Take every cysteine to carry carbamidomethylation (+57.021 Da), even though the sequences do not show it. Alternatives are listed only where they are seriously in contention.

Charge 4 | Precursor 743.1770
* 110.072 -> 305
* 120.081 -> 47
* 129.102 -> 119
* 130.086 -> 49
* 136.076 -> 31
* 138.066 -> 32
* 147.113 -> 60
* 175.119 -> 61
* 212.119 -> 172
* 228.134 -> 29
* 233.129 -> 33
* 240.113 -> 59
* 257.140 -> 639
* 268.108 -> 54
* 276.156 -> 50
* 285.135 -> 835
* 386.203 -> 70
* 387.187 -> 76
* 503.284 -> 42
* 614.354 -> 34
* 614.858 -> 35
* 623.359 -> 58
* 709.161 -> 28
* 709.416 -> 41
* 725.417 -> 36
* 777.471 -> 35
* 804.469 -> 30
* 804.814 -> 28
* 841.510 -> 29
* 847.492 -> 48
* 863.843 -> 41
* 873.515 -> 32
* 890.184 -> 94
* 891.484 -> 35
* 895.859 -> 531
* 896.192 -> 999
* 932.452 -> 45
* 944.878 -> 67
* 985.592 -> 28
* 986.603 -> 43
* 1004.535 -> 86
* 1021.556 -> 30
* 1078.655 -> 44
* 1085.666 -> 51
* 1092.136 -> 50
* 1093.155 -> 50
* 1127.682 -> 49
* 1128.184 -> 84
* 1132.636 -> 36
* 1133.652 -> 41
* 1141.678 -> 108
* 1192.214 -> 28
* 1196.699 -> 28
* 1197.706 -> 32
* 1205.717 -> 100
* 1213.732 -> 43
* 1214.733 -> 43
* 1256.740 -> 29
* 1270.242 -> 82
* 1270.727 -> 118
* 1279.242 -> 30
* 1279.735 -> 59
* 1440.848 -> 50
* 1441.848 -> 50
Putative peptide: HFPYAQRQFLKLGGLQVLRTLVQEK
Confidence in the match: 99%
Alternatives: none
Modified residues: none
Calculated monoisotopic mass: 2968.6763 Da
Cleavages seen: 12 of 24
From protein: Nucleotide exchange factor SIL1 (SIL1, Q9H173)
Protein's organism: Homo sapiens
Observed mass: 2968.679 Da
Order taken from the database: P3-L10, G13-L15, R19-L21, V22-Q23
What each peak is: 110.072 -> imm(H) | 120.081 -> imm(F) | 129.102 -> y1-H2O | 130.086 -> y1-NH3 | 136.076 -> imm(Y) | 147.113 -> y1 | 228.134 -> int QV | 257.140 -> a2 | 276.156 -> y2 | 285.135 -> b2 | 386.203 -> y3-H2O | 387.187 -> y3-NH3 | 503.284 -> y4 | 777.471 -> y14++ | 841.510 -> y15++ | 873.515 -> y7 | 895.859 -> y23+++ | 896.192 -> y23+++ M+1 | 944.878 -> y24+++ | 986.603 -> y8 | 1085.666 -> y9 | 1196.699 -> y10-NH3 | 1197.706 -> y10-NH3 M+1 | 1213.732 -> y10 | 1214.733 -> y10 M+1 | 1440.848 -> y13 | 1441.848 -> y13 M+1

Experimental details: Source organism: Homo sapiens. Digestion of the proteins employed trypsin. Peptide fragmentation: HCD.